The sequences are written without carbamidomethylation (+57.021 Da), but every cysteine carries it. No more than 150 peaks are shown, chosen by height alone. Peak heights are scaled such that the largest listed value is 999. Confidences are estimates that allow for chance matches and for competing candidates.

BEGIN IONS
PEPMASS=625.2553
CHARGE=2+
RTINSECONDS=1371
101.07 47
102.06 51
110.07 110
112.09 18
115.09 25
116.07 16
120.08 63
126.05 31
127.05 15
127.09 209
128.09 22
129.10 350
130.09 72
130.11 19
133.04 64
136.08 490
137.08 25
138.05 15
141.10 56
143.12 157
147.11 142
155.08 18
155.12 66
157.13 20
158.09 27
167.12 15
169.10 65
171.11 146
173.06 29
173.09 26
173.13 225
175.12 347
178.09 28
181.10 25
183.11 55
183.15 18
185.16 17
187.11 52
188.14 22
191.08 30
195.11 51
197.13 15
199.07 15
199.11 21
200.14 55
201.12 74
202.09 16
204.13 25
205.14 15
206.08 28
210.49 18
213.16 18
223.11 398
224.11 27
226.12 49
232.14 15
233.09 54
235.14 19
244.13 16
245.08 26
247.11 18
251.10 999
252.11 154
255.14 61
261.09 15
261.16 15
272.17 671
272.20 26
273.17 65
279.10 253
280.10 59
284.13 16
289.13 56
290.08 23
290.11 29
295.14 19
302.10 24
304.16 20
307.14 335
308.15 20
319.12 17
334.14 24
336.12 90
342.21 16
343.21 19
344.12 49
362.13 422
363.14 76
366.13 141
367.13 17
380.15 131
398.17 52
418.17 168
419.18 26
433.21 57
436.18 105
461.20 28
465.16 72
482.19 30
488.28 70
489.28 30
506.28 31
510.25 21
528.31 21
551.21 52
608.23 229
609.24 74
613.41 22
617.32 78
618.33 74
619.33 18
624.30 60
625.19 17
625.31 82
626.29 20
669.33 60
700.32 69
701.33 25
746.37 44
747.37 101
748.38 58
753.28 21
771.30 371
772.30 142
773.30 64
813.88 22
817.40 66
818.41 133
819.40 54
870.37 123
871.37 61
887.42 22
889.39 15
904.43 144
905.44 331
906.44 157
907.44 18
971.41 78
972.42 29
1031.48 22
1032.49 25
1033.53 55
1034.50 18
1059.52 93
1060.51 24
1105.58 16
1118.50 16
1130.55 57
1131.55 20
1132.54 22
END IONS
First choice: DYTVYGDECK [high]
Mods: only the fixed ones | Intensity explained: 45% | Bond coverage: 8 of 9 | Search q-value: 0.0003 | Protein: urease (PHATRDRAFT_29702, B7G7W5) | Measured neutral mass: 1248.496 Da | Order taken from the database: D1-Y2
Fragment matches:
102.06: imm. E
129.10: y(1)-H2O
130.09: y(1)-NH3
130.11: y(1)-H2O M+1
133.04: imm. C(cam)
136.08: imm. Y
137.08: imm. Y M+1
147.11: y(1)
251.10: a(2)
252.11: a(2) M+1
261.09: b(2)-H2O
279.10: b(2)
280.10: b(2) M+1
289.13: y(2)-H2O
290.11: y(2)-NH3
302.10: internal GDE
307.14: y(2)
308.15: y(2) M+1
336.12: internal YGD
362.13: b(3)-H2O
363.14: b(3)-H2O M+1
380.15: b(3)
418.17: y(3)-H2O
419.18: y(3)-H2O M+1
436.18: y(3)
461.20: b(4)-H2O
465.16: internal YGDE
551.21: y(4)
608.23: y(5)
609.24: y(5) M+1
753.28: y(6)-H2O
771.30: y(6)
772.30: y(6) M+1
773.30: y(6) M+2
870.37: y(7)
971.41: y(8)
972.42: y(8) M+1

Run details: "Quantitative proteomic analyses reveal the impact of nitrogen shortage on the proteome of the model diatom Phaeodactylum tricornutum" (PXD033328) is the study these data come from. Species of origin: Phaeodactylum tricornutum. The study provides a reference proteome of the model diatom Phaeodactylum tricornutum under nitrogen shortage. Cells were grown for 7 days in triplicate flasks in nitrogen-rich (10N10P) or nitrate-free (00N10P) artificial seawater medium, and proteomes were compared by label-free quantitative proteomics. Sample conditions: strain: Pt1 CCMP2561; material: cells; time: 7 days. The protein sample was treated with trypsin for digestion. Run on Q Exactive HF, fragmented with HCD.